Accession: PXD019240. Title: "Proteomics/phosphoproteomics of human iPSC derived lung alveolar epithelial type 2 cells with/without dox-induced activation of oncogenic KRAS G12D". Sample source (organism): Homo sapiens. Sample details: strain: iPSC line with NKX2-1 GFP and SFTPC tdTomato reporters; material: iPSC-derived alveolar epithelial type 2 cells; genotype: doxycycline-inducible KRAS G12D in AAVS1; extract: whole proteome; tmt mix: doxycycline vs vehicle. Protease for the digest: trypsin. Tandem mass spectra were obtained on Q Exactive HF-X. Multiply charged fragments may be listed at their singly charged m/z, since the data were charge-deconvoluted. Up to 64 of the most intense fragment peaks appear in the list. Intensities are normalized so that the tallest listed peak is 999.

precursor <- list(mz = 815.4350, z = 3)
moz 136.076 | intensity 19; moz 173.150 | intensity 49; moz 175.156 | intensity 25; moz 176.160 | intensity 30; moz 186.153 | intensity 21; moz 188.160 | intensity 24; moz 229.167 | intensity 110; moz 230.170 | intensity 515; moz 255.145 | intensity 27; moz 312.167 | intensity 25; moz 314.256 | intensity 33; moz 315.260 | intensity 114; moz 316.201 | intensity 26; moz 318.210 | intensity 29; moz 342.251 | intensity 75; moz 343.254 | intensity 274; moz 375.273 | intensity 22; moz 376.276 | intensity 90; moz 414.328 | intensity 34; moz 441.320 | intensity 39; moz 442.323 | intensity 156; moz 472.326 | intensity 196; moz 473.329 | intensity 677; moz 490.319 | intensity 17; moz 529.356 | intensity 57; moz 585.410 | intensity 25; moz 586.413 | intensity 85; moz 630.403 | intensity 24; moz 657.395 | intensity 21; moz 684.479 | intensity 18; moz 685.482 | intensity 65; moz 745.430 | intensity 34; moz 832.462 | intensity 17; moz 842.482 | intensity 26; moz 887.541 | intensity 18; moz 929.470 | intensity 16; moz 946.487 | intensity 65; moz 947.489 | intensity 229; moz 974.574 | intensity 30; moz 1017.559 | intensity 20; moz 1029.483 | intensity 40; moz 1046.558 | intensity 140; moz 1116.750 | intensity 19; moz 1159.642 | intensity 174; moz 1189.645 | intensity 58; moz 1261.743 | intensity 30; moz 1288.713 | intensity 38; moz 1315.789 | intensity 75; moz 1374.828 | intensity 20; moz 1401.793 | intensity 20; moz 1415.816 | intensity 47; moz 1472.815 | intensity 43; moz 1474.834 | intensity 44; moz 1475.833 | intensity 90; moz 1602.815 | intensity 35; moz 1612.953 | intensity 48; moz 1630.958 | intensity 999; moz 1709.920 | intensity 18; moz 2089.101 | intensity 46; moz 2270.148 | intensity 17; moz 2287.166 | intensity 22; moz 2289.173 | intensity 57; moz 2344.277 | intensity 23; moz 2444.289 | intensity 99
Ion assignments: y9 = 1029.48, y12 = 1602.82, b5 = 842.48, b8 = 1415.82, b10 = 1709.92, y2-17 = 255.15, y3-17 = 312.17, precursor = 2444.29, immonium Y = 136.08, intact tag = 230.17
Top candidate: [TMT6plex]-GVK[Succinyl]IDK[TMT6plex]TDYMVGSYGPR
Confidence in the match: 30%
Other candidates: n/a
Observed mass: 2443.283 Da